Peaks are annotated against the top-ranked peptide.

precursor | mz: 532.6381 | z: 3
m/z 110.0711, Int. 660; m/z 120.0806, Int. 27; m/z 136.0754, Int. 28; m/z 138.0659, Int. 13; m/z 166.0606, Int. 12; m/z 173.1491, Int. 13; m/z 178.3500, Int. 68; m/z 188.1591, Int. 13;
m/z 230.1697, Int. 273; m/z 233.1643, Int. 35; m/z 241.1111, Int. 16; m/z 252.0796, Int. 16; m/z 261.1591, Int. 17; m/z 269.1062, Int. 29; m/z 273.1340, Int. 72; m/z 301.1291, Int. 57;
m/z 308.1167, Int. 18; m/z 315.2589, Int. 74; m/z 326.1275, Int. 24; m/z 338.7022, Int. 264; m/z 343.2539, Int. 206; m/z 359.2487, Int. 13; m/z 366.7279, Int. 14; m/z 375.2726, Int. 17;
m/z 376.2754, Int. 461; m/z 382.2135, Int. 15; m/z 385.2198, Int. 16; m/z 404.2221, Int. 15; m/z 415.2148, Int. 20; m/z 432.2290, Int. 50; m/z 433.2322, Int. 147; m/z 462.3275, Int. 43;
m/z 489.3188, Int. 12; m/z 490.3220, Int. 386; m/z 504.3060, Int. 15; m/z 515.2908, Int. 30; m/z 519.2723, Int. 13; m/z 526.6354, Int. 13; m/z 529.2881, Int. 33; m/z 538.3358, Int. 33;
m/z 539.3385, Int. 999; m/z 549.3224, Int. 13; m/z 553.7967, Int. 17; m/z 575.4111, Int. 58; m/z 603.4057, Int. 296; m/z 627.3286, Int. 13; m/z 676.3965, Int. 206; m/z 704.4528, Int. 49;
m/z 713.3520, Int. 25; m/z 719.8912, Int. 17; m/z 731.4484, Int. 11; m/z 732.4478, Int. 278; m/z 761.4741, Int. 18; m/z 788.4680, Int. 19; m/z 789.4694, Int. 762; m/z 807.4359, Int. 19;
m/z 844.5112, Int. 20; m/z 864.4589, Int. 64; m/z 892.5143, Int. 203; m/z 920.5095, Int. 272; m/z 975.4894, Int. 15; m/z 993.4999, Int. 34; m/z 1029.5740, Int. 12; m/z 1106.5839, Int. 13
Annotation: y1+ 376.2754, y2+ 539.3385, y3+ 676.3965, y3++ 338.7022, y4+ 807.4359, y4++ 404.2221, y5+ 864.4589, y6+ 993.4999, y7+ 1106.5839, y7++ 553.7967, y8++ 627.3286, b1+ 343.2539, b2+ 490.3220, b3+ 603.4057, b4+ 732.4478, b5+ 789.4694, b6+ 920.5095, b7++ 529.2881, y1-NH3+ 359.2487, y6-H2O+ 975.4894, a1+ 315.2589, a2+ 462.3275, a3+ 575.4111, a4+ 704.4528, a5+ 761.4741, a6+ 892.5143, p-H2O+++ 526.6354, internal FL-CO 233.1643, internal MH-CO 241.1111, internal FL 261.1591, internal MH 269.1062, internal HY-CO 273.1340, internal HY 301.1291, internal GMH 326.1275, immonium H 110.0711, immonium F 120.0806, immonium Y 136.0754, intact tag 230.1697
Peptide matches: {"[TMT6plex]-LFLEGMHYK[TMT6plex]": "99%"}
Formula: C70[13C]8H120N14[15N]2O17S
Error: -1.4 ppm
Explained intensity: 90%
Bonds covered: 8 of 8
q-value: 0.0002
Protein match: Rab5 GDP/GTP exchange factor (RABGEF1, Q9UJ41)
Position in protein: 162-170
Species: Homo sapiens
Order not fixed by the main ion series: none

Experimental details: Organisms in this study: Homo sapiens and Mus musculus. The study profiles proteome, phosphoproteome and enriched kinome of estrogen receptor-positive breast cancer patient-derived xenograft tumors, including ESR1 fusion-driven models, to find kinase reprogramming that could be targeted. Tumors were compared in multiplexed TMT experiments with deep fractionation and by targeted kinobead assays. Sample conditions: material: patient-derived xenograft tumor; clinical group: ER-positive breast cancer; fraction: 04. The peptides come from proteins digested with trypsin. Acquired on LTQ Orbitrap with HCD.